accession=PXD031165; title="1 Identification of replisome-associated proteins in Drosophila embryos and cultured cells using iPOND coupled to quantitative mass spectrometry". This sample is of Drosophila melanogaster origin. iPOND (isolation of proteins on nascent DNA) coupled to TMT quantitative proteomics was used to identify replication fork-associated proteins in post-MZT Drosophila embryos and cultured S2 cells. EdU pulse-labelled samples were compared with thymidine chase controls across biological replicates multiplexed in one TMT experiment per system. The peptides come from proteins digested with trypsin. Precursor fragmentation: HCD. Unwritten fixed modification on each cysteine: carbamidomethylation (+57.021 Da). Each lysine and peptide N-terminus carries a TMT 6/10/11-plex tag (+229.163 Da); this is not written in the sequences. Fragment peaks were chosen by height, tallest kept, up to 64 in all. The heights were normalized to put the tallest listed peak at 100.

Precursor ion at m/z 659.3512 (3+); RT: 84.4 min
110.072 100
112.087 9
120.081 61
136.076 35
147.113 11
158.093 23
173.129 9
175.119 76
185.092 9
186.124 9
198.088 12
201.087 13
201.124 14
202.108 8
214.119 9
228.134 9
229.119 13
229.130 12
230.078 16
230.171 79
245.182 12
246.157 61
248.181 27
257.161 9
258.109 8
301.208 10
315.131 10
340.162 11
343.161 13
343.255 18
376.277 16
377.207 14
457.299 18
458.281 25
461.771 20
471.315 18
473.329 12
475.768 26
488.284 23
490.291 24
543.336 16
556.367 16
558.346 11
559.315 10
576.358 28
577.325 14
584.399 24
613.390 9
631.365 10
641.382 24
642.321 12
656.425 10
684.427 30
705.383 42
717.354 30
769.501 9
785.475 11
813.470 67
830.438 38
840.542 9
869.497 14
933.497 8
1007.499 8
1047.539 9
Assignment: M[Oxidation]ISQLDNVLNDLEAR
Certainty: 99%
Formula: C80[13C]4H143N22[15N]O29S | Calculated mass: 1975.0247 Da | Bond coverage: 11 of 14 | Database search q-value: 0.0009 | Protein: Mitochondrial proton/calcium exchanger protein (Letm1, P91927) | Order not fixed by the main ion series: L5-D6, N10-D11, L12-E13
Identified fragments: 112.09 [imm(R-NH3)] | 158.09 [y1-NH3] | 175.12 [y1] | 229.13 [y2-NH3] | 230.17 [tag ion] | 246.16 [y2] | 343.16 [int LDN] | 377.21 [b1] | 488.28 [y4] | 490.29 [b2] | 559.32 [b3-H2O] | 577.33 [b3] | 641.38 [b4-CH4SO] | 705.38 [b4] | 717.35 [y6] | 830.44 [y7] | 869.50 [b6-CH4SO] | 933.50 [b6] | 1047.54 [b7]